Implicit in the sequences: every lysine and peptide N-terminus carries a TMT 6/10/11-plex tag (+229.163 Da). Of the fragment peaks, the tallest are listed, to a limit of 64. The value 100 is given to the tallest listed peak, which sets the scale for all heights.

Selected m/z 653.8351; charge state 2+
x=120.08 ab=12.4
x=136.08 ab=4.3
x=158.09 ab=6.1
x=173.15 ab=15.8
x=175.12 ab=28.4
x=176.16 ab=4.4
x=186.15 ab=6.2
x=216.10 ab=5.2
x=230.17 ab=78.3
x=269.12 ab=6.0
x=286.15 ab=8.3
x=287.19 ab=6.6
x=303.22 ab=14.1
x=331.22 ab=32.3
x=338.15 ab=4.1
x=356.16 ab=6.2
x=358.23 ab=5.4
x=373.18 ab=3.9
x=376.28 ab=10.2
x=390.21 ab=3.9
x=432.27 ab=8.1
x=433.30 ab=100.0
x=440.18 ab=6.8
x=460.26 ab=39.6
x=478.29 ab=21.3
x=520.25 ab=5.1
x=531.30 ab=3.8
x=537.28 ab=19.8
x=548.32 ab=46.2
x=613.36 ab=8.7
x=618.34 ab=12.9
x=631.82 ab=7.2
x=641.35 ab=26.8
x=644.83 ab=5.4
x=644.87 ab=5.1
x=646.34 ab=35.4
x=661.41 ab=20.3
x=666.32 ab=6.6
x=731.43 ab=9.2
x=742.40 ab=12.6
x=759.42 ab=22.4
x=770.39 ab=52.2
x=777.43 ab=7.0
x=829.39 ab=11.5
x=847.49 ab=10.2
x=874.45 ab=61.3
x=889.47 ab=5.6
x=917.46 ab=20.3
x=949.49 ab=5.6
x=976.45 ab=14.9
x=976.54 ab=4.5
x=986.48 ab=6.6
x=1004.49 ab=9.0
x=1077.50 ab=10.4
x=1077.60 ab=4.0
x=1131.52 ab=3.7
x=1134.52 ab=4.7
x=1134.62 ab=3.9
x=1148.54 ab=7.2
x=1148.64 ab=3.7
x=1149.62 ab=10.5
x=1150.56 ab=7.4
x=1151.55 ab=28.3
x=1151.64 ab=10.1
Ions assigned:
  175.12 y1
  390.21 y3
  537.28 y4
  666.32 y5
  829.39 y6
  976.45 y7
  331.22 b1
  478.29 b2
  641.35 b3
  770.39 b4
  917.46 b5
  1004.49 b6
  158.09 y1-NH3
  286.15 y2-NH3
  373.18 y3-NH3
  520.25 y4-NH3
  986.48 b6-H2O
  303.22 a1
  613.36 a3
  742.40 a4
  889.47 a5
  644.83 precursor-H2O 2+
  440.18 internal FYE
  120.08 immonium F
  136.08 immonium Y
  230.17 intact tag
First choice: TFYEFSQR
Certainty: near certain
Theoretical neutral mass: 1305.6556 Da
Matched intensity: 43%
Bonds covered: 7 of 7
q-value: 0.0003
Source protein: CYFIP related Rac1 interactor B (CYRIB, A0A8C0T1E2)
Protein positions: 146-153
Order not shown by the fragments: none

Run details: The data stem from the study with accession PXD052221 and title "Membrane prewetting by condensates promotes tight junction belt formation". The sample comes from Canis lupus familiaris. Time-resolved APEX2 proximity proteomics of ZO-1 in MDCK-II cells after a calcium switch, to follow how tight junction composition changes during belt assembly. Samples are compared with the calcium-depleted state (time zero) using TMT10plex labelling. Experimental condition: strain: MDCK-II. The proteins were cleaved with trypsin. The peptides were measured on Orbitrap Fusion Lumos.